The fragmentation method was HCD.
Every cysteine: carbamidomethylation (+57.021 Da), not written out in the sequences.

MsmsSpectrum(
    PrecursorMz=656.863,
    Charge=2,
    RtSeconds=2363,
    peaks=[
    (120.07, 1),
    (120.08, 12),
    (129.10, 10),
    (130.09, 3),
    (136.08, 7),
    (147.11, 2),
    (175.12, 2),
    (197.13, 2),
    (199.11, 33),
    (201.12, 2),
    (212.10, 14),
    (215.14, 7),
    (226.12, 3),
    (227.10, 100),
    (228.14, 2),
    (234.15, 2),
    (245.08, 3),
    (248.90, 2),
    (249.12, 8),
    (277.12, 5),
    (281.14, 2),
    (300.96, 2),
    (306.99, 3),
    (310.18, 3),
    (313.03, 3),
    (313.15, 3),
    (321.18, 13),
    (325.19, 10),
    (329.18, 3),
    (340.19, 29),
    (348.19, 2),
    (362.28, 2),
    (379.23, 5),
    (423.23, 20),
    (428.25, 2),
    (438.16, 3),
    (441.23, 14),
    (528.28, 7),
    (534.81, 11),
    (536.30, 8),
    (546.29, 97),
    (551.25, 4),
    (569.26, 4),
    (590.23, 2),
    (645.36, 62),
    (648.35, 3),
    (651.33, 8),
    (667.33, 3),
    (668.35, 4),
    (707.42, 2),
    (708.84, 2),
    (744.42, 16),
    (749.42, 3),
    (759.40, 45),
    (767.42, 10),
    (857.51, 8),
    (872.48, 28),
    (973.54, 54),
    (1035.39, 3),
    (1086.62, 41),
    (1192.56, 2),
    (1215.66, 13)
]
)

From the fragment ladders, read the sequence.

The precursor ion at m/z 656.863 carries charge 2+, so its neutral mass is 1311.711 Da.

y-ion ladder, read starting at the C-terminus, from H2O plus a proton (19.018):
y1 147.11: +128.09 = K
y2 234.15: +87.04 = S
y3 321.18: +87.03 = S
y5 546.29: +225.11 = tentatively P + Q, order unknown
y6 645.36: +99.07 = V
y7 759.40: +114.04 = N
y8 872.48: +113.08 = L/I
y9 973.54: +101.06 = T
y10 1086.62: +113.08 = L/I
y11 1215.66: +129.04 = E
From: last y ion; to: whole peptide (MH+); difference: 97.06 = P

b series from the N-terminal end, starting value H+ (1.007):
b2 227.10: +226.09 = tentatively E + P, order unknown
b3 340.19: +113.09 = L/I
b4 441.23: +101.04 = T
b(n) 767.42: +326.19 = a stretch of undetermined residues

So far the sequence reads PELTLNV{225.11}SSK, with masses in place of the unread parts. Each L may be isoleucine.

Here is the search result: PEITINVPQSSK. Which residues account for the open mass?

The gap of 225.11 is PQ, calculated 225.111.
Calculated mass 1311.703 Da; observed 1311.711 Da.

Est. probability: 99%
Identified fragments: 227.10: b2+, 546.29: y5+, 645.36: y6+, 973.54: y9+, 759.40: y7+, 1086.62: y10+, 199.11: a2+, 340.19: b3+, 872.48: y8+, 423.23: b4-H2O+, 441.23: b4+, 321.18: y3+, 1215.66: y11+, 534.81: y10-H2O++, 129.10: y1-H2O+, 767.42: b7+, 325.19: int VPQ, 536.30: b5-H2O+, 651.33: b6-NH3+, 215.14: int IT, 528.28: y5-H2O+, 226.12: int PQ, 648.35: precursor-NH3++, 313.15: int PQS, 130.09: y1-NH3+, 329.18: int TIN, 749.42: b7-H2O+, 147.11: y1+, 428.25: int TINV, 234.15: y2+, 228.14: int IN, 197.13: int VP